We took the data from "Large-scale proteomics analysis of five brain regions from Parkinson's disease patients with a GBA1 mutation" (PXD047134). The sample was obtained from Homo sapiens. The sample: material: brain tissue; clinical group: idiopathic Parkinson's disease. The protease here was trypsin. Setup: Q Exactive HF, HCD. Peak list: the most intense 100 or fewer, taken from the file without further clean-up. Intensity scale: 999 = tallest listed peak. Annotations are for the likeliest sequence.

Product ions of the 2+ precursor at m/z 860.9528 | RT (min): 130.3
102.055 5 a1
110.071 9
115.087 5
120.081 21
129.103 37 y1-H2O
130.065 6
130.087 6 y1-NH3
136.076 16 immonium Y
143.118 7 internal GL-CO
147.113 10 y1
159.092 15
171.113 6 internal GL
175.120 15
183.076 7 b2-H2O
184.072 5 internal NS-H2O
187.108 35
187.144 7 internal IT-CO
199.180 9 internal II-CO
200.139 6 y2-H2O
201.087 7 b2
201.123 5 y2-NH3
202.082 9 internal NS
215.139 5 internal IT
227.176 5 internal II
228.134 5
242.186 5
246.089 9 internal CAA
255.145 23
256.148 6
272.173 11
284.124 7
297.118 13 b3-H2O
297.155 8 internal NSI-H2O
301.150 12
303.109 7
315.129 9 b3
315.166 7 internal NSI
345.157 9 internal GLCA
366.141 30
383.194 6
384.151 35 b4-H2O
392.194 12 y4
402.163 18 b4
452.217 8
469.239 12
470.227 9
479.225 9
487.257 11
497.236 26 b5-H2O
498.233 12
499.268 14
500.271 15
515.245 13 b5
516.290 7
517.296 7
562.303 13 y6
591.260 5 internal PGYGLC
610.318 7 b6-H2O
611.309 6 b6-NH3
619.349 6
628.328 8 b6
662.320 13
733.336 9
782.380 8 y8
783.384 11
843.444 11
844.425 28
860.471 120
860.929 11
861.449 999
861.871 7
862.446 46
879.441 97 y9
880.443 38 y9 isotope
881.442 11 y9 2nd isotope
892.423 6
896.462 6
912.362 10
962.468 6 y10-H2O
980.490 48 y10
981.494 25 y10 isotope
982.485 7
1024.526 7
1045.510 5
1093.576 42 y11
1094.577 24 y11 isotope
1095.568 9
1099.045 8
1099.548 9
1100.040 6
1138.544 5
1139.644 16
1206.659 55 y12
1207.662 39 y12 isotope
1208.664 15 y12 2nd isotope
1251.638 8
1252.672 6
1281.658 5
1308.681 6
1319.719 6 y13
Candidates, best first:
- EANSIIITPGYGLCAAK, probability 0.99
Mods: none | Formula: C76H125N19O24S | Mass error: +2.6 ppm | Explained intensity: 31% | Bond coverage: 11 of 16 | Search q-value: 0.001